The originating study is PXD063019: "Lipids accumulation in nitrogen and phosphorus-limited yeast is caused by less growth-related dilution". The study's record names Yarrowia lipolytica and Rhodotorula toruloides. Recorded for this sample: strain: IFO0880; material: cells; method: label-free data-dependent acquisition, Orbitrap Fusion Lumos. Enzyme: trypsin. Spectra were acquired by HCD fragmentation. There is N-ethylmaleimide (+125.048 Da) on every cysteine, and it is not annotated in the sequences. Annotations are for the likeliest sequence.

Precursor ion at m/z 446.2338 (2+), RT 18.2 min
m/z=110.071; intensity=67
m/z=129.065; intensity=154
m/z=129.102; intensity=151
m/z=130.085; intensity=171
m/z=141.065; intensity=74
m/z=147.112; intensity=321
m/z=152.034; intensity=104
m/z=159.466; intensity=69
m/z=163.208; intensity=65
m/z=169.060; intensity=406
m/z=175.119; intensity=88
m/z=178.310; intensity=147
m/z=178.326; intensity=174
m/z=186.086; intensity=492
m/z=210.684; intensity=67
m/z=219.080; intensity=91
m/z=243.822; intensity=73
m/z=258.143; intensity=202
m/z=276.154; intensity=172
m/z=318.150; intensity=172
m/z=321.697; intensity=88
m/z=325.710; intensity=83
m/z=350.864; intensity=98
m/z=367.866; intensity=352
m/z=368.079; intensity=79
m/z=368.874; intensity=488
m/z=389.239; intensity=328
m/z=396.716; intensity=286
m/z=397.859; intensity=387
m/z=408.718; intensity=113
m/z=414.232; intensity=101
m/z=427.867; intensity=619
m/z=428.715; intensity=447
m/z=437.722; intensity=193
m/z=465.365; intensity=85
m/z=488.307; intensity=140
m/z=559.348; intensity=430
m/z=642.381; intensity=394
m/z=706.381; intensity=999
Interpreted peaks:
- 706.381: y6
- 186.086: b2
- 559.348: y5
- 169.060: b2-NH3
- 642.381: y6-CH4SO
- 389.239: y3
- 147.112: y1
- 258.143: y2-H2O
- 437.722: precursor-NH3(2+)
- 318.150: M[Oxidation]AV internal
- 276.154: y2
- 130.085: y1-NH3
- 129.102: y1-H2O
- 488.307: y4
- 408.718: y7-H2O(2+)
- 414.232: precursor-CH4SO(2+)
- 219.080: M[Oxidation]A internal
Top candidate: GQM[Oxidation]AVIEK - confident, 99%
PTMs: oxidation on M3 | Formula: C37H66N10O13S | Precursor mass error: -0.1 ppm | Share of listed intensity explained: 54% | Precursor neutral mass: 890.453 Da | Stretches of unproven order: G1-Q2